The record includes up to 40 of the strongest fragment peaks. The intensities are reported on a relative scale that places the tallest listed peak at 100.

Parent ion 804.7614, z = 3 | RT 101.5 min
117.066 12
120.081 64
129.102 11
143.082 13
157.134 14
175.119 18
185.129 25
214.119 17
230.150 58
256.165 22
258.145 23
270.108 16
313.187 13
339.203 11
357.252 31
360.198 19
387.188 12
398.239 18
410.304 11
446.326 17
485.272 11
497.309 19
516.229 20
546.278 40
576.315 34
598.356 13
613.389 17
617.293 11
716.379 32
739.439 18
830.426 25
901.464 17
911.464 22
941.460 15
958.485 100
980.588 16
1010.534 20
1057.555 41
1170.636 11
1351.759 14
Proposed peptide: ALVNVLEPGDSFLVGANGIWGQR [confident, 99%]
Elemental formula: C109H170N30O32
Mass error: +1.1 ppm
Bond coverage: 13 of 22
Protein's organism: Homo sapiens
Fragment annotation:
117.066 12 none
120.081 64 immonium F
129.102 11 none
143.082 13 none
157.134 14 a2
175.119 18 y1
185.129 25 b2
214.119 17 VN internal
230.150 58 none
256.165 22 none
258.145 23 none
270.108 16 PGD internal
313.187 13 VNV internal
339.203 11 none
357.252 31 none
360.198 19 y3
387.188 12 none
398.239 18 b4
410.304 11 none
446.326 17 none
485.272 11 none
497.309 19 b5
516.229 20 none
546.278 40 y4
576.315 34 none
598.356 13 none
613.389 17 none
617.293 11 PGDSFL internal
716.379 32 y6
739.439 18 b7
830.426 25 y7
901.464 17 y8
911.464 22 none
941.460 15 y9-NH3
958.485 100 y9
980.588 16 none
1010.534 20 none
1057.555 41 y10
1170.636 11 y11
1351.759 14 none

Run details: The biological material was derived from Homo sapiens. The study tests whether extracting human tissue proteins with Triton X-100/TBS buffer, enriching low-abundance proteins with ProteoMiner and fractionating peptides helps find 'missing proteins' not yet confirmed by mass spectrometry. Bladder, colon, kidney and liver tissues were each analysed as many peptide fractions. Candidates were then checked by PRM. The sample: material: liver tissue; method: LC-MS/MS, Q Exactive HF. Frag. method: HCD.